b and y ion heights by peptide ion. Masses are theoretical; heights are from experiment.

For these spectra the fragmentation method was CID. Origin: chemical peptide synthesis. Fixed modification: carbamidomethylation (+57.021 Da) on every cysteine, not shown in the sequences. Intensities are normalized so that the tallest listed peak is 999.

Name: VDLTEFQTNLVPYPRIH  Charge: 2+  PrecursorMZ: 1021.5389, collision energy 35
522.315 <100> (y4);
685.378 <20> (y5);
705.345 <20> (b6);
742.904 <10> (y12^2);
782.431 <999> (y6);
807.425 <10> (y13^2);
833.404 <20> (b7);
857.949 <30> (y14^2);
881.499 <170> (y7);
887.462 <30> (b15^2);
914.491 <140> (y15^2);
934.452 <40> (b8);
944.004 <80> (b16^2);
972.005 <20> (y16^2);
994.583 <100> (y8);
1048.495 <20> (b9);
1108.626 <50> (y9);
1161.579 <120> (b10);
1209.674 <70> (y10);
1260.647 <150> (b11);
1337.732 <30> (y11);
1484.801 <40> (y12);
1520.763 <30> (b13);
1613.844 <10> (y13);
1887.001 <40> (b16)

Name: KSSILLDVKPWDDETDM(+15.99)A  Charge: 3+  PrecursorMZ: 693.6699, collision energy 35
237.090 <50> (y2);
352.117 <30> (y3);
428.761 <10> (b8^2);
453.165 <40> (y4);
492.808 <240> (b9^2);
529.334 <20> (b5);
541.334 <20> (b10^2);
582.208 <10> (y5);
612.248 <20> (y10^2);
634.374 <110> (b11^2);
642.419 <70> (b6);
661.782 <70> (y11^2);
719.296 <20> (y12^2);
749.401 <70> (b13^2);
757.445 <130> (b7);
812.261 <30> (y7);
813.922 <350> (b14^2);
856.514 <220> (b8);
864.446 <230> (b15^2);
921.960 <999> (b16^2);
975.954 <40> (y17^2);
984.609 <30> (b9);
995.477 <300> (b17^2);
1095.394 <110> (y9)

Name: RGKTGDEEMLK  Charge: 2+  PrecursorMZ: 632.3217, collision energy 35
382.678 <10> (y6^2);
391.237 <160> (y3);
411.189 <20> (y7^2);
437.207 <20> (b8^2);
443.272 <10> (b4);
500.294 <60> (b5);
502.727 <130> (b9^2);
520.280 <739> (y4);
525.760 <40> (y9^2);
554.271 <120> (y10^2);
559.269 <50> (b10^2);
615.321 <999> (b6);
649.323 <10> (y5);
744.363 <460> (b7);
873.406 <140> (b8);
1107.535 <220> (y10)

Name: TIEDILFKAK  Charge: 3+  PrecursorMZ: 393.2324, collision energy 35
215.139 <140> (b2);
360.244 <70> (y6^2);
417.758 <40> (y7^2);
459.209 <20> (b4);
482.279 <999> (y8^2);
493.313 <40> (y4);
538.821 <70> (y9^2);
572.293 <10> (b5);
606.397 <20> (y5)

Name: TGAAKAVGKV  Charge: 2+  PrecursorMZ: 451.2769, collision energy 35
159.076 <240> (b2);
230.114 <210> (b3);
237.158 <20> (y5^2);
246.181 <20> (y2);
300.179 <10> (b7^2);
301.151 <110> (b4);
303.203 <170> (y3);
336.724 <20> (y7^2);
372.242 <260> (y8^2);
392.737 <669> (b9^2);
400.753 <130> (y9^2);
402.271 <999> (y4);
429.246 <230> (b5);
473.308 <140> (y5);
500.283 <70> (b6);
599.351 <320> (b7);
601.403 <120> (y6);
656.373 <230> (b8);
672.440 <140> (y7);
743.477 <60> (y8);
784.468 <90> (b9);
800.499 <30> (y9)

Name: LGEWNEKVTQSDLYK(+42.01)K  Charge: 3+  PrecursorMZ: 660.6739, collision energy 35
300.155 <90> (b3);
317.218 <60> (y2);
398.216 <20> (y6^2);
462.245 <50> (y7^2);
478.745 <20> (b8^2);
480.282 <230> (y3);
486.235 <100> (b4);
512.769 <180> (y8^2);
529.269 <90> (b9^2);
562.303 <40> (y9^2);
593.366 <340> (y4);
600.278 <40> (b5);
626.351 <150> (y10^2);
636.815 <90> (b11^2);
690.872 <110> (y11^2);
694.328 <200> (b12^2);
708.393 <200> (y5);
729.320 <60> (b6);
747.894 <599> (y12^2);
750.870 <80> (b13^2);
795.425 <500> (y6);
832.402 <160> (b14^2);
840.933 <999> (y13^2);
857.415 <50> (b7);
905.455 <430> (y14^2);
917.455 <170> (b15^2);
923.483 <160> (y7);
933.965 <749> (y15^2);
956.484 <150> (b8);
1024.531 <100> (y8);
1057.531 <60> (b9);
1123.599 <20> (y9);
1185.590 <10> (b10)

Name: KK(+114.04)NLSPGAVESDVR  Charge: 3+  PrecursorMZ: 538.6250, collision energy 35
175.119 <30> (y1);
243.145 <20> (b3^2);
274.187 <410> (y2);
299.687 <10> (b4^2);
303.148 <20> (y5^2);
343.203 <150> (b5^2);
352.682 <80> (y6^2);
371.240 <30> (b2);
388.201 <20> (y7^2);
389.214 <70> (y3);
391.730 <70> (b6^2);
416.712 <20> (y8^2);
420.240 <80> (b7^2);
455.759 <559> (b8^2);
465.238 <999> (y9^2);
476.246 <230> (y4);
485.283 <50> (b3);
505.293 <669> (b9^2);
508.754 <70> (y10^2);
569.814 <330> (b10^2);
598.367 <50> (b4);
605.289 <549> (y5);
613.330 <90> (b11^2);
622.318 <20> (y12^2);
670.844 <420> (b12^2);
685.399 <639> (b5);
704.357 <270> (y6);
720.378 <40> (b13^2);
743.386 <60> (y13^2);
775.394 <50> (y7);
782.452 <10> (b6);
832.416 <80> (y8);
839.473 <20> (b7);
910.510 <60> (b8);
929.469 <170> (y9);
1009.579 <10> (b9)